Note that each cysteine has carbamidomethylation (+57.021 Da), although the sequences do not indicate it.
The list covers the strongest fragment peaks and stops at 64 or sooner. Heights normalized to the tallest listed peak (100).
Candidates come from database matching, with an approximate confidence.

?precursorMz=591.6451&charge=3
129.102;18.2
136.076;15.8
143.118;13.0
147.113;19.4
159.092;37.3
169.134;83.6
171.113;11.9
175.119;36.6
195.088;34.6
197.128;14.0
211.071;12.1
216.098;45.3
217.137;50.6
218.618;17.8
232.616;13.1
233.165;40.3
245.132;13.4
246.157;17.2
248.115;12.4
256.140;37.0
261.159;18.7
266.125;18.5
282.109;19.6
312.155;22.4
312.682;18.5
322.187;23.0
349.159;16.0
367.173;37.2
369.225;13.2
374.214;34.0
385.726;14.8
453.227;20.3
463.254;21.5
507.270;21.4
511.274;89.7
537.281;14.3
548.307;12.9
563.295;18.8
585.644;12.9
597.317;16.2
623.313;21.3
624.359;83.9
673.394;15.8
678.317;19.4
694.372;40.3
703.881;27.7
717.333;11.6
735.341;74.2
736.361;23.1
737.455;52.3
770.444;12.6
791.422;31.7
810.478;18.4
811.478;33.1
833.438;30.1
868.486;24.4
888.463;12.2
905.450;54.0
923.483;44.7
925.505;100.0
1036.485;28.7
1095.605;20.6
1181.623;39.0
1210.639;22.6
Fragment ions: 925.505: y8, 511.274: y4, 624.359: y5, 169.134: internal PV-28, 735.341: b8, 905.450: b10, 217.137: internal ML-28, 367.173: b4, 256.140: y4^2, 175.119: y1, 195.088: b2, 374.214: y3, 1036.485: b11, 703.881: y13^2, 868.486: y7, 1210.639: y11, 312.155: internal PVD, 463.254: y8^2, 1095.605: y10, 453.227: b10^2, 678.317: b7, 563.295: b6, 266.125: b3, 312.682: y5^2, 246.157: y2, 349.159: b4-18, 197.128: internal PV, 245.132: internal ML, 369.225: y6^2, 232.616: b5^2, 143.118: internal GL-28, 548.307: y10^2, 585.644: precursor-18^3, 248.115: b3-18, 171.113: internal GL, 717.333: b8-18
Assignment: HGATPVDGLGMLLHQAR (99%)
Calculated monoisotopic mass: 1771.9152 Da; Explained intensity: 62%; Backbone bonds with an ion: 15 of 16; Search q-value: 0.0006; Protein match: Shikimate dehydrogenase (NADP(+)) (aroE, A0ABX6EIZ0); Observed mass: 1771.913 Da

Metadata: Sample: Methylocystis hydrogenophila. Sample details: strain: SC2; material: cells. The sample was digested using trypsin. Mass spectrometer: Q Exactive.